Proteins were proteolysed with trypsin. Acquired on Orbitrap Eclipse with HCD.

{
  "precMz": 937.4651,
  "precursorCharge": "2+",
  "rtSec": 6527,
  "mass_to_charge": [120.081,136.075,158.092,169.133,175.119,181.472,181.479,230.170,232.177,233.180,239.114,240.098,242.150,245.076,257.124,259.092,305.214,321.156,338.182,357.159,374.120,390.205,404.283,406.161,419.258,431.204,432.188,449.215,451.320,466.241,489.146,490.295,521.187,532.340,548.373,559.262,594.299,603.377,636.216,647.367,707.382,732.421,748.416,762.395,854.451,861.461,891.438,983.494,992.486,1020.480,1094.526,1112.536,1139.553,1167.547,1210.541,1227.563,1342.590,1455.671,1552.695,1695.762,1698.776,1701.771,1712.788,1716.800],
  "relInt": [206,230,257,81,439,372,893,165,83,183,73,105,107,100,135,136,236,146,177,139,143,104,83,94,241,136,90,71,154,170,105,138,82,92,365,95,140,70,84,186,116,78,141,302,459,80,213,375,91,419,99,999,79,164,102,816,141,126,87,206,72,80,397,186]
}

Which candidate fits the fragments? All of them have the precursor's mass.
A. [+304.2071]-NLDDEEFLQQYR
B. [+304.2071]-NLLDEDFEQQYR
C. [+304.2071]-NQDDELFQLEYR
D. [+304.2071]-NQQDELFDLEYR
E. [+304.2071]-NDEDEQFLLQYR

Chosen: A ([+304.2071]-NLDDEEFLQQYR).

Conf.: near certain
Matched peaks: imm. F 120.08, imm. Y 136.08, y1-NH3 158.09, y1 175.12, int. LQ 242.15, int. DE 245.08, int. QQ 257.12, int. EE 259.09, cleaved tag 305.21, y2-NH3 321.16, y2 338.18, int. DEE 374.12, int. EFL 390.21, int. EEF 406.16, b1 419.26, y3-NH3 449.22, y3 466.24, int. DDEE 489.15, int. DEEF 521.19, b2 532.34, y4 594.30, b3 647.37, y5 707.38, b4 762.40, y6 854.45, b5 891.44, y7 983.49, a6 992.49, b6 1020.48, y8-H2O 1094.53, y8 1112.54, a7 1139.55, b7 1167.55, y9-NH3 1210.54, y9 1227.56, y10 1342.59, y11 1455.67